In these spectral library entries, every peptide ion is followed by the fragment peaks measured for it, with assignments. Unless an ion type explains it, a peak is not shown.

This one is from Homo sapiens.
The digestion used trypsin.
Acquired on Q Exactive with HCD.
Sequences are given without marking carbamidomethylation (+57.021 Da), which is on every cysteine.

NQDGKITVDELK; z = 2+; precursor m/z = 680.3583
[102.055, 25] "immonium E"
[129.102, 100] "y1-18"
[130.087, 24] "y1-17"
[147.113, 43] "y1"
[226.082, 34] "b2-17"
[243.109, 27] "b2"
[260.197, 26] "y2"
[389.240, 11] "y3"
[559.312, 10] "y10^2"
[603.336, 10] "y5"
[614.338, 13] "y11-18^2"
[704.388, 19] "y6"
[817.467, 22] "y7"
[927.559, 11] "y8-18"
[1002.577, 19] "y9"
[1117.601, 18] "y10"
Estimated probability: 99%

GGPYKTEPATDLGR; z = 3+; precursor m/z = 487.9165
[102.055, 19] "immonium E"
[136.076, 81] "immonium Y"
[175.119, 68] "y1"
[345.225, 91] "y3"
[356.190, 26] "y7-18^2"
[460.251, 30] "y4"
[561.300, 100] "y5"
[632.336, 32] "y6"
[729.393, 30] "y7"
[733.353, 46] "b7"
[959.492, 28] "y9"
Estimated probability: 99%

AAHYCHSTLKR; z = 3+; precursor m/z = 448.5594
[110.072, 100] "immonium H"
[115.087, 36] "a2"
[136.076, 10] "immonium Y"
[143.082, 13] "b2"
[175.120, 40] "y1"
[209.104, 9] "internal AH"
[273.135, 12] "internal HY-28"
[280.142, 13] "b3"
[301.129, 11] "internal HY"
[370.651, 16] "b6^2"
[401.201, 36] "y9^3"
[442.891, 11] "precursor-17^3"
[451.239, 12] "y7^2"
[517.345, 26] "y4"
[532.773, 16] "y8^2"
[601.300, 17] "y9^2"
[604.378, 33] "y5"
[741.436, 12] "y6"
Estimated probability: 99%